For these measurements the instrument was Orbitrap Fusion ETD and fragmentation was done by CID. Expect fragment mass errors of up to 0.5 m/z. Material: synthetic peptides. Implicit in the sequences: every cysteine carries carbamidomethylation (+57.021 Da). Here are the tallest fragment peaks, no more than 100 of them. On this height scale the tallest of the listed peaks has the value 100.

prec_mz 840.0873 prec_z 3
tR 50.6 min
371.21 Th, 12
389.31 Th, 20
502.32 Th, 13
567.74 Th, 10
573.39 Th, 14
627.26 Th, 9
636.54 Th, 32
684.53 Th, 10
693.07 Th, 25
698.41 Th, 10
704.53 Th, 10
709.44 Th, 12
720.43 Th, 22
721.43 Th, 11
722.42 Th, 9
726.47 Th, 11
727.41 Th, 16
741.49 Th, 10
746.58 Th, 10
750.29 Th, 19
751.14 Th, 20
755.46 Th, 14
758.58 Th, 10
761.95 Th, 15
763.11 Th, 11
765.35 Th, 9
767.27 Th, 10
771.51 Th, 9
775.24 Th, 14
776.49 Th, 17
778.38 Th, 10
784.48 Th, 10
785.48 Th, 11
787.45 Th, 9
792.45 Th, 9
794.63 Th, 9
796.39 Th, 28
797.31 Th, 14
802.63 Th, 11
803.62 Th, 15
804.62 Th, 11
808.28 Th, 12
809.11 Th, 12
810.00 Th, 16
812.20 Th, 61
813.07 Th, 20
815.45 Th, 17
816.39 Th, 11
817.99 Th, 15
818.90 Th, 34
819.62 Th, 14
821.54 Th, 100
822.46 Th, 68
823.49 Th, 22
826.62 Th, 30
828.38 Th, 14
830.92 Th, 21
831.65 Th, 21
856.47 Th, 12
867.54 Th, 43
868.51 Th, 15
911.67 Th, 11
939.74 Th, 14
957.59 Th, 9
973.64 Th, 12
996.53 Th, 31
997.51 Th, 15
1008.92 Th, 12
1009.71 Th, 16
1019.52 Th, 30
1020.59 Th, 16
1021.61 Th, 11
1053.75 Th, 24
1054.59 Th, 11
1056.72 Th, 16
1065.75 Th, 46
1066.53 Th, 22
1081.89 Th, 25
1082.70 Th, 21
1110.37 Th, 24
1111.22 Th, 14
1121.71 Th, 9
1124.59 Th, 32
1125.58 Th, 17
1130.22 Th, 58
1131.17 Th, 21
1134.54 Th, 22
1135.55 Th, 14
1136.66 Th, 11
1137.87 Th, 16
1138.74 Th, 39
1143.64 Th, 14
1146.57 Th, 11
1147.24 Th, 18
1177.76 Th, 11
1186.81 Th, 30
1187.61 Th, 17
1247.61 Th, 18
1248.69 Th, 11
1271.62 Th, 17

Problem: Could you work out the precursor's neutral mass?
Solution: Taking the proton mass 1.00728 off the m/z and then multiplying by 3 gives 2517.240 Da.

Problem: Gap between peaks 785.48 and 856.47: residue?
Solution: The interval measures 70.99 and matches alanine (A), residue mass 71.04.

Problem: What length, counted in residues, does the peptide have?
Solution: 21 residues.

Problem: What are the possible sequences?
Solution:
  ILEEKTAAYDIM[+15.9949]QEFM[+15.9949]ALELK, probability 0.99

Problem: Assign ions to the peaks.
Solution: y3-H2O 371.21; y3 389.31; y4 502.32; y5 573.39; y10^2 636.54; y11^2 693.07; y6 720.43; y6 iso1 721.43; y12^2 750.29; b13^2 761.95; b7 785.48; b14^2 826.62; b8 856.47; y7 or y14^2 867.54; b16^2 973.64; y8 996.53; y8 iso1 997.51; b9 1019.52; b9 iso1 1020.59; b18^2 1065.75; y9 1124.59; y9 iso1 1125.58; b19^2 1130.22; b10 1134.54; b10 iso1 1135.55; y19^2 1146.57; b20^2 1186.81; b11 1247.61; b11 iso1 1248.69; y10 1271.62

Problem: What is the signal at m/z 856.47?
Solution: Peak at m/z 856.47, assigned b8: the first 8 residues (ILEEKTAA), charge 1+.

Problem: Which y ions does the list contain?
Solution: y3, y4, y5, y6, y8, y9, y10, y11, y12 and y19.